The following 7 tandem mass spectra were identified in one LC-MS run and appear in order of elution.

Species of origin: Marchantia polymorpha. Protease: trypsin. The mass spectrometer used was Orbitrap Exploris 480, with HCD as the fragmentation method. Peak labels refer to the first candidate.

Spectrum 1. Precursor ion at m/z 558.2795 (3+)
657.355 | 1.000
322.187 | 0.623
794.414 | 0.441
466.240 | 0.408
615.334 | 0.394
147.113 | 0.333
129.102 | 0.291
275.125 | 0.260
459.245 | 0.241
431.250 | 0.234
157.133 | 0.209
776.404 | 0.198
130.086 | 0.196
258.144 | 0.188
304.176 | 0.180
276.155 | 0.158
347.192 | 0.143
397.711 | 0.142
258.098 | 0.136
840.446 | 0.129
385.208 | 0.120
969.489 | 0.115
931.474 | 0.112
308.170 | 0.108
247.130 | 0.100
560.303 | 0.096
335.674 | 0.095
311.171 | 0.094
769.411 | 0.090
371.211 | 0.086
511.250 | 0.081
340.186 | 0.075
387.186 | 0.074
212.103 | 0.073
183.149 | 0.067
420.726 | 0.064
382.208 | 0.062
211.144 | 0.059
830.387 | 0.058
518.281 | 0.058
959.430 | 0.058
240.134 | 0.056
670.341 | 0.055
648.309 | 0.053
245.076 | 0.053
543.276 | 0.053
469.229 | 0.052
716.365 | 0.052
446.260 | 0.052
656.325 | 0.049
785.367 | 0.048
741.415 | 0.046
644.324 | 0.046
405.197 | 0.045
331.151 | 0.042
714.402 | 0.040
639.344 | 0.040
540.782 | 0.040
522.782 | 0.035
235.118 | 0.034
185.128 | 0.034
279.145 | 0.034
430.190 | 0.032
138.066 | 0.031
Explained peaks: 147.113 [y1 +K], 276.155 [y2 +E], 405.197 [y3 +E], 518.281 [y4 +L], 615.334 [y5 +P], 308.170 [y5 2+], 714.402 [y6 +V], 430.190 [b4], 543.276 [b5 +L], 644.324 [b6 +T], 830.387 [b8 +AD], 959.430 [b9 +E], 129.102 [y1-H2O], 130.086 [y1-NH3], 258.144 [y2-H2O], 387.186 [y3-H2O], 340.186 [internal PLE], 469.229 [internal PLEE]
Potential peptides:
1. ADKDLTADEVPLEEK: very high, 99%
PTMs: none
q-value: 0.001
Protein's organism: Marchantia polymorpha
Cleavage: one end was not made by the enzyme

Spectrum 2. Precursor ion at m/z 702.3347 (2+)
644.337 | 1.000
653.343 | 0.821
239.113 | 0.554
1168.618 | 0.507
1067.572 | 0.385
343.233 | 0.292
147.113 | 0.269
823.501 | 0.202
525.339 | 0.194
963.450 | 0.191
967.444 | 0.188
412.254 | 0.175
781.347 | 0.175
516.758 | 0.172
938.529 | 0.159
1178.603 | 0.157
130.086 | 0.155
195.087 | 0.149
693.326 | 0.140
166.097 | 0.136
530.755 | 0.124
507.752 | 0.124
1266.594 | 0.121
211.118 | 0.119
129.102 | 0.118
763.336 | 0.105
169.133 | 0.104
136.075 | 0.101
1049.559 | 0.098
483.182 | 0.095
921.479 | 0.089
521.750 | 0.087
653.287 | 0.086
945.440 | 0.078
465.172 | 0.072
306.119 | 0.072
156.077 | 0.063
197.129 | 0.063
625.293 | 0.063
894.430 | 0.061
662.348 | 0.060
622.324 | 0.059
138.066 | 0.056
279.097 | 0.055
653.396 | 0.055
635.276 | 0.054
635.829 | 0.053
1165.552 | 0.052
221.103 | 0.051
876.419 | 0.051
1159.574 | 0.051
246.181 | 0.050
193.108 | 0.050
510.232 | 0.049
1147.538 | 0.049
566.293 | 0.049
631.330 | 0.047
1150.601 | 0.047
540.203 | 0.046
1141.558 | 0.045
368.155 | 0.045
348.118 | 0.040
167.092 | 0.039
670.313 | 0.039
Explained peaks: 147.113 [y1 +K], 246.181 [y2 +V], 343.233 [y3 +P], 510.232 [y4 +S(ph)], 921.479 [y8], 1165.552 [y10 +ED], 1266.594 [y11 +T], 239.113 [b2 +HT], 368.155 [b3 +E], 483.182 [b4 +D], 540.203 [b5 +G], 653.287 [b6 +L], 781.347 [b7 +Q], 894.430 [b8 +L], 129.102 [y1-H2O], 130.086 [y1-NH3], 412.254 [y4-H3PO4], 525.339 [y5-H3PO4], 653.396 [y6-H3PO4], 823.501 [y8-H3PO4], 938.529 [y9-H3PO4], 1067.572 [y10-H3PO4], 1147.538 [y10-H2O], 1168.618 [y11-H3PO4], 625.293 [y11-NH3 2+], 221.103 [b2-H2O], 465.172 [b4-H2O], 635.276 [b6-H2O], 763.336 [b7-H2O], 876.419 [b8-H2O], 963.450 [b9-H3PO4], 530.755 [b10-H3PO4 2+], 1159.574 [b11-H3PO4], 211.118 [a2], 653.343 [precursor-H3PO4 2+], 693.326 [precursor-H2O 2+], 169.133 [internal PV-CO], 197.129 [internal PV]
Potential peptides:
1. HTEDGLQLS(ph)PVK: high, 90%
PTMs: phosphorylation on S9
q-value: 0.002

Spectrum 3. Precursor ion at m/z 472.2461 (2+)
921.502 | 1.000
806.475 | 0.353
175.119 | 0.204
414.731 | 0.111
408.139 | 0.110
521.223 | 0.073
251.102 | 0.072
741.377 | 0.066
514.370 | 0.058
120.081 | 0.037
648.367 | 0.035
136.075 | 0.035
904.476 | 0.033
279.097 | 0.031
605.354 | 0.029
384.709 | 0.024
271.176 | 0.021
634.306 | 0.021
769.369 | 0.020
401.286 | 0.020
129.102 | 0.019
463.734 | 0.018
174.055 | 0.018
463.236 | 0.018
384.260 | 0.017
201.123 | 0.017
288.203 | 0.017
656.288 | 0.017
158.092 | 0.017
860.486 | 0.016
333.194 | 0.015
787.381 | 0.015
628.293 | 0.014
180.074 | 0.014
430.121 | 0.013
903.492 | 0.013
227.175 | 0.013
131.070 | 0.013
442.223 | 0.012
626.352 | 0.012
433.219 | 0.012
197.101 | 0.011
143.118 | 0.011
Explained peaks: 175.119 [y1 +R], 288.203 [y2 +I], 401.286 [y3 +I], 514.370 [y4 +I], 806.475 [y6 +YE], 430.121 [b3 +D(na)YE], 656.288 [b5 +II], 769.369 [b6 +I], 158.092 [y1-NH3], 271.176 [y2-NH3], 384.260 [y3-NH3], 628.293 [a5], 741.377 [a6], 463.236 [precursor-H2O 2+], 463.734 [precursor-NH3 2+], 136.075 [imm Y]
Potential peptides:
1. DYEIIIR, carrying a sodium ion in place of a proton (+21.982 Da) at an undetermined site: high, 90%
Protein's organism: Marchantia polymorpha

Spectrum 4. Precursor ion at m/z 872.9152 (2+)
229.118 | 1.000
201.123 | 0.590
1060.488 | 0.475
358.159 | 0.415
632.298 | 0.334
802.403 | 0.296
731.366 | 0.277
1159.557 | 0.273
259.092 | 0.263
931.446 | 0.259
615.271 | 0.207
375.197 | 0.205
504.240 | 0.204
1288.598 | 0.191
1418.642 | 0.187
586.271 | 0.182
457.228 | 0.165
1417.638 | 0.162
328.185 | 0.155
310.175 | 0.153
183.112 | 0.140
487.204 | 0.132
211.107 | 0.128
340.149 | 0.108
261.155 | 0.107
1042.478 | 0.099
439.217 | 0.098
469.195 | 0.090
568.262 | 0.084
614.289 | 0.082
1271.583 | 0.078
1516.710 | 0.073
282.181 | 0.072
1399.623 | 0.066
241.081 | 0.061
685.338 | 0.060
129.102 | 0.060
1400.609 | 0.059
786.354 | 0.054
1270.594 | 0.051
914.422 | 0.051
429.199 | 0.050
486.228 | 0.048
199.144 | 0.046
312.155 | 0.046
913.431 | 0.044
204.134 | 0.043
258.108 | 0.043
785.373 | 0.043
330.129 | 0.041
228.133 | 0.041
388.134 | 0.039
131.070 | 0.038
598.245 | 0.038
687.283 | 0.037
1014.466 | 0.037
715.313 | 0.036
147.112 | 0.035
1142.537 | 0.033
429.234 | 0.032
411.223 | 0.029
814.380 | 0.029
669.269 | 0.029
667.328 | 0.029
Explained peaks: 147.112 [y1 +K], 204.134 [y2 +G], 261.155 [y3 +G], 375.197 [y4 +N], 504.240 [y5 +E], 632.298 [y6 +Q], 731.366 [y7 +V], 802.403 [y8 +A], 931.446 [y9 +E], 1060.488 [y10 +E], 1159.557 [y11 +V], 1288.598 [y12 +E], 1417.638 [y13 +E], 1516.710 [y14 +V], 229.118 [b2 +EV], 328.185 [b3 +V], 457.228 [b4 +E], 586.271 [b5 +E], 685.338 [b6 +V], 814.380 [b7 +E], 1014.466 [b9 +EA], 129.102 [y1-H2O], 486.228 [y5-H2O], 614.289 [y6-H2O], 615.271 [y6-NH3], 785.373 [y8-NH3], 913.431 [y9-H2O], 914.422 [y9-NH3], 1042.478 [y10-H2O], 1142.537 [y11-NH3], 1270.594 [y12-H2O], 1271.583 [y12-NH3], 1399.623 [y13-H2O], 1400.609 [y13-NH3], 211.107 [b2-H2O], 310.175 [b3-H2O], 439.217 [b4-H2O], 568.262 [b5-H2O], 667.328 [b6-H2O], 201.123 [a2], 429.234 [a4], 199.144 [internal VV], 228.133 [internal VQ], 241.081 [internal EE-H2O], 258.108 [internal QE], 259.092 [internal EE], 330.129 [internal EEA], 340.149 [internal VEE-H2O], 358.159 [internal VEE], 429.199 [internal VEEA], 487.204 [internal EEVE], 1418.642 [y13 M+1]
Potential peptides:
1. EVVEEVEEAVQENGGK: very high, 99%
PTMs: none
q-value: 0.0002
Protein's organism: Marchantia polymorpha
Cleavage: one end was not made by the enzyme

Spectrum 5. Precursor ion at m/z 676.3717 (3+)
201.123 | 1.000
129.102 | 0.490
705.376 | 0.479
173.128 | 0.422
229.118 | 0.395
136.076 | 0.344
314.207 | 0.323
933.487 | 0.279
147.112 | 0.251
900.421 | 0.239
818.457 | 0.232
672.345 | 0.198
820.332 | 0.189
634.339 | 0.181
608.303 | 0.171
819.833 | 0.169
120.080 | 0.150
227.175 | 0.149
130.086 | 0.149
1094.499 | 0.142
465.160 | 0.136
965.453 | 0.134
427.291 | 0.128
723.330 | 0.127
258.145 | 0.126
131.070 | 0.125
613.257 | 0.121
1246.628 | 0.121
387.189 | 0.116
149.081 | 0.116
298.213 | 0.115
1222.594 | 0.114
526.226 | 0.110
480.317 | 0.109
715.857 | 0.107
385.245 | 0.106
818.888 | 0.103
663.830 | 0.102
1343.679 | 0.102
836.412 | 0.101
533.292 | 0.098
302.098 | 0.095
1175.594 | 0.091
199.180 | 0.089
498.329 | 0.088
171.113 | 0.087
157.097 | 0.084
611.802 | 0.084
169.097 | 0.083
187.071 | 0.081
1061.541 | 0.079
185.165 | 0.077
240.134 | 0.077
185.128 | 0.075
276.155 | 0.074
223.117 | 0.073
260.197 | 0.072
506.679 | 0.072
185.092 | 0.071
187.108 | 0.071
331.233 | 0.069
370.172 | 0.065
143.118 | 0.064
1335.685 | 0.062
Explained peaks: 147.112 [y1 +K], 260.197 [y2 +I], 331.233 [y3 +A], 533.292 [y5 +SD], 634.339 [y6 +T], 705.376 [y7 +A], 818.457 [y8 +I], 933.487 [y9 +D], 1061.541 [y10 +Q], 1175.594 [y11 +N], 1246.628 [y12 +A], 1343.679 [y13 +P], 672.345 [y13 2+], 715.857 [y14 2+ +S], 201.123 [b2 +SI], 314.207 [b3 +I], 427.291 [b4 +L], 498.329 [b5 +A], 129.102 [y1-H2O], 130.086 [y1-NH3], 258.145 [y5-H2O 2+], 663.830 [y13-NH3 2+], 480.317 [b5-H2O], 173.128 [a2], 143.118 [internal AV-CO], 157.097 [internal SP-CO], 169.097 [internal PA], 171.113 [internal AV], 185.092 [internal SP], 185.128 [internal LA], 187.071 [internal DA], 187.108 [internal VS], 199.180 [internal II-CO], 227.175 [internal II], 229.118 [internal DI], 298.213 [internal ILA], 370.172 [internal SPAN], 387.189 [internal SDAI], 526.226 [internal PANQD]
Potential peptides:
1. SIILAVSPANQDIATSDAIK: very high, 99%
PTMs: none
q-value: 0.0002
Cleavage: one end was not made by the enzyme

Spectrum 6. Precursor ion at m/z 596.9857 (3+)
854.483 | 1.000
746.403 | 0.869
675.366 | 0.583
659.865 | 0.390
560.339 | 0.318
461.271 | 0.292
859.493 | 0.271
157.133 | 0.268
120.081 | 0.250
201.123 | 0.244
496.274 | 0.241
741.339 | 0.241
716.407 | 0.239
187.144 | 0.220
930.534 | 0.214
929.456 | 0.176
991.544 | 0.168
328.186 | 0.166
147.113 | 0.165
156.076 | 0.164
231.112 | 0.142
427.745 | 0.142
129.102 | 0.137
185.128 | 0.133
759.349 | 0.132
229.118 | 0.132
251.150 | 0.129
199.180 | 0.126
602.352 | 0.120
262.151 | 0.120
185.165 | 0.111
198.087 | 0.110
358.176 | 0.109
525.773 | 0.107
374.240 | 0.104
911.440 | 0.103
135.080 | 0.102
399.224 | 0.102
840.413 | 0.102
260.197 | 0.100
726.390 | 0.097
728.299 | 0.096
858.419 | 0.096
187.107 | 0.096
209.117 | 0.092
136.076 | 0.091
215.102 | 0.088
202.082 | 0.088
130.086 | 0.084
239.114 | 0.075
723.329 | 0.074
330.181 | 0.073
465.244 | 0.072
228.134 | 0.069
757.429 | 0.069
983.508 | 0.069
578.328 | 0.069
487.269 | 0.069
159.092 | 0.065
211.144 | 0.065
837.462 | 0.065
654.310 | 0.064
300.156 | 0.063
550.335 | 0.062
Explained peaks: 147.113 [y1 +K], 260.197 [y2 +L], 374.240 [y3 +N], 461.271 [y4 +S], 560.339 [y5 +V], 675.366 [y6 +D], 746.403 [y7 +A], 859.493 [y8 +I], 399.224 [b4], 759.349 [b8], 858.419 [b9 +V], 929.456 [b10 +A], 130.086 [y1-NH3], 654.310 [b7-H2O], 741.339 [b8-H2O], 840.413 [b9-H2O], 911.440 [b10-H2O], 129.102 [a2], 300.156 [internal GLE]
Potential peptides:
1. VGLEN(deam)GTSVAIADVSNLK via the M+1 peak: high, 90%
PTMs: deamidation on N5

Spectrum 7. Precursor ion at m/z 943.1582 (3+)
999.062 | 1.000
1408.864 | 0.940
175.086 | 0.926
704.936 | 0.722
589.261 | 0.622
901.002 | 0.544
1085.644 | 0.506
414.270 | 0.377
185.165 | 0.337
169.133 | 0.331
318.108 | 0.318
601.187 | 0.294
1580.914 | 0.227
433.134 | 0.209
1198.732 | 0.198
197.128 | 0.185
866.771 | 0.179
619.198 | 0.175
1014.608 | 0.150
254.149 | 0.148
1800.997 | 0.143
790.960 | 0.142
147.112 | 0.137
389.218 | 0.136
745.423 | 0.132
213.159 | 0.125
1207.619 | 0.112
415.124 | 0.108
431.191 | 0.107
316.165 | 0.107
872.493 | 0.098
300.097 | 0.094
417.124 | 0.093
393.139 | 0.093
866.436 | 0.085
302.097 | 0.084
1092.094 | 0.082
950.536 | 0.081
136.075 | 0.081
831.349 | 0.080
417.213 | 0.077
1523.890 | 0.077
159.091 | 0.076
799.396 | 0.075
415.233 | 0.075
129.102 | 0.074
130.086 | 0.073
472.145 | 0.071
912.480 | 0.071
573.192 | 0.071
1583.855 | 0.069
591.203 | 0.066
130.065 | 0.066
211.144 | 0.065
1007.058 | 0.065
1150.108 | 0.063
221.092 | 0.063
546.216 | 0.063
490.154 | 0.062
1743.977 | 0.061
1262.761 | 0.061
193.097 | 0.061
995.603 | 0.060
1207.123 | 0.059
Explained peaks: 147.112 [y1 +K], 414.270 [y4 +PGI], 745.423 [y7 +PSF], 1014.608 [y9 +IR], 1085.644 [y10 +A], 1198.732 [y11 +I], 1408.864 [y13 +PL], 704.936 [y13 2+], 1523.890 [y14 +D], 1580.914 [y15 +G], 790.960 [y15 2+], 1743.977 [y16 +Y], 872.493 [y16 2+], 1800.997 [y17 +G], 901.002 [y17 2+], 950.536 [y18 2+ +V], 999.062 [y19 2+ +P], 1092.094 [y21 2+ +GE], 1207.123 [y23 2+ +DD], 213.159 [b2 +VL], 415.233 [b3 +W(ox)], 831.349 [b7], 129.102 [y1-H2O], 130.086 [y1-NH3], 185.165 [a2], 169.133 [internal PV-CO], 193.097 [internal GY-CO], 197.128 [internal PV], 211.144 [internal PL], 221.092 [internal GY], 254.149 [internal PVG], 302.097 [internal DGE], 316.165 [internal LW(ox)], 318.108 [internal W(ox)D], 393.139 [internal GYGD], 417.124 [internal DDGE], 417.213 [internal PVGY], 431.191 [internal LW(ox)D], 433.134 [internal W(ox)DD], 490.154 [internal W(ox)DDG], 546.216 [internal LW(ox)DD], 589.261 [internal PVGYGD], 136.075 [imm Y], 159.091 [imm W], 1207.619 [y23 2+ M+1]
Potential peptides:
1. VLW(ox)DDGEPVGYGDPLIAIRPSFPGIK: high, 90%
PTMs: oxidation on W3
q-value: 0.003
Protein's organism: Marchantia polymorpha